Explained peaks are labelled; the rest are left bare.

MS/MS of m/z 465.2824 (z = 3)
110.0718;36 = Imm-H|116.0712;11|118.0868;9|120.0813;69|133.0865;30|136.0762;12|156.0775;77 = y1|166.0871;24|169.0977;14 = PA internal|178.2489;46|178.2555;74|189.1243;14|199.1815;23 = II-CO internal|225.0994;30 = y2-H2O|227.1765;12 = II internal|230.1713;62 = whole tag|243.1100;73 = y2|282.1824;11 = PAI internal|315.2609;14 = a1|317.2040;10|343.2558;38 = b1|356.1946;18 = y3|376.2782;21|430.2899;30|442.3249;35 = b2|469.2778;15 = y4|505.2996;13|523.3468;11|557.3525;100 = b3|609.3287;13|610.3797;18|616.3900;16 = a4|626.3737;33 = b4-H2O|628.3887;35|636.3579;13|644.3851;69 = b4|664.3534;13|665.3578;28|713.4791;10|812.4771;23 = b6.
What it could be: {"(tmt)-LVDSPAIILSH": 0.99}
Mods: a TMT 6/10/11-plex tag on the N-terminus
Formula: C61[13C]4H109N14[15N]O18
Calculated mass: 1392.8180 Da
Precursor error: +5.3 ppm
Explained intensity: 58%
Bonds covered: 9 of 10
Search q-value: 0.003
Protein: Chaperone protein HtpG (htpG, Q24VT7)
Protein's organism: Desulfitobacterium hafniense
Precursor neutral mass: 1392.825 Da

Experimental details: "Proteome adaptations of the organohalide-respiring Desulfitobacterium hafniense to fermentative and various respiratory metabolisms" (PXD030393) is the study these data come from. Source organism: Desulfitobacterium hafniense DCB-2. Sample conditions: strain: DCB-2; material: cells; extract: OFF-Gel peptide fraction; fraction: 05. The proteins were cleaved with trypsin. Fragmentation: HCD; instrument: Orbitrap Fusion Lumos.